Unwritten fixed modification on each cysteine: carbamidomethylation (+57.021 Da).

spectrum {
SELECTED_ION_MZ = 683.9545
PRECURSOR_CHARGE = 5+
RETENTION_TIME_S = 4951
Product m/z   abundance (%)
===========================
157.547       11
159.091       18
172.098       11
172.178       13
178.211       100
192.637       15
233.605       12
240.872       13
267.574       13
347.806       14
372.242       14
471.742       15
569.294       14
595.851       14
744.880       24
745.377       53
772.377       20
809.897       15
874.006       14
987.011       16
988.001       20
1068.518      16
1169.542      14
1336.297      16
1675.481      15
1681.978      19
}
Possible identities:
  MVAGWQVVALQPYGGAWLNSWLDRDLGISGR (weak, 60%)
Peak labels:
- imm. W, 159.091
- y13^2+, 744.880
- b7, 772.377
- y18^2+, 987.011
- y19^2+, 1068.518

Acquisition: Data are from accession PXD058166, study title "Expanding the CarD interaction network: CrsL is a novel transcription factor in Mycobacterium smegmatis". Biological source: Mycolicibacterium smegmatis. Sample details: material: cells; genotype: ApeB-FLAG; treatment: anhydrotetracycline induction; dose: 10 ng/mL anhydrotetracycline; time: stationary phase (24 h); medium: Middlebrook 7H9 with 0.2% glycerol and 0.05% Tween 80; extract: anti-FLAG immunoprecipitation eluate. The peptides come from proteins digested with trypsin. Fragmentation by HCD; spectra measured on Orbitrap Fusion Lumos.